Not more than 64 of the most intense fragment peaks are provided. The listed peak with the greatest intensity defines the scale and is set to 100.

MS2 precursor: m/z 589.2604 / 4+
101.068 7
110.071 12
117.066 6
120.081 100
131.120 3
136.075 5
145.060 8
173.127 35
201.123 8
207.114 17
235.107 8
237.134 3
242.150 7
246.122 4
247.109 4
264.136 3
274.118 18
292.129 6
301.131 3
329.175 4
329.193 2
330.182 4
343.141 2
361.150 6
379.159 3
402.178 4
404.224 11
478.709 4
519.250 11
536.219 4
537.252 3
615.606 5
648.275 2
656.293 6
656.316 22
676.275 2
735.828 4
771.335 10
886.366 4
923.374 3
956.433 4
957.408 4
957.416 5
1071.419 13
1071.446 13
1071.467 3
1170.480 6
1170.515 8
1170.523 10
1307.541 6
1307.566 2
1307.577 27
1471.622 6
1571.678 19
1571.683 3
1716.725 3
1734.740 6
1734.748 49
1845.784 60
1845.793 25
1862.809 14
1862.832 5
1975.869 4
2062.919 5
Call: GSFSIQYTYHVDANDHDQTR
Confidence: high, 99%
Competing matches: -
Mods: none
Monoisotopic mass: 2353.0360 Da
Mass error: -10.0 ppm
Intensity explained: 75%
Bond coverage: 15 of 19
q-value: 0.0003
Precursor neutral mass: 2353.012 Da
Residues the ladder does not order: G1-S2, A13-N14, Q18-R20
Interpreted peaks: immonium H = 110.071, a2 = 117.066, immonium F = 120.081, immonium Y = 136.075, b2 = 145.060, internal-SI-CO = 173.127, internal-SI = 201.123, internal-SF-CO = 207.114, internal-SF = 235.107, internal-HV = 237.134, internal-IQ = 242.150, a3 = 264.136, b3-H2O = 274.118, b3 = 292.129, internal-YH = 301.131, b4-H2O = 361.150, b4 = 379.159, internal-TYH = 402.178, y3 = 404.224, y8++ = 478.709, y4 = 519.250, y9++ = 536.219, y5 = 656.316, y12++ = 735.828, y6 = 771.335, y8 = 956.433, y9 = 1071.446, y10 = 1170.515, y11 = 1307.577, y13 = 1571.683, y14-H2O = 1716.725, y14 = 1734.748, y15-NH3 = 1845.784, y15 = 1862.809, y16 = 1975.869, y17 = 2062.919

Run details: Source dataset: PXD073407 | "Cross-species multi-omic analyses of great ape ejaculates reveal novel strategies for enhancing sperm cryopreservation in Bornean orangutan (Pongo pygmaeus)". The study covers Pan troglodytes and Pongo pygmaeus. The sample: material: seminal plasma. Proteins were cut into peptides with trypsin. The instrument was Orbitrap Fusion.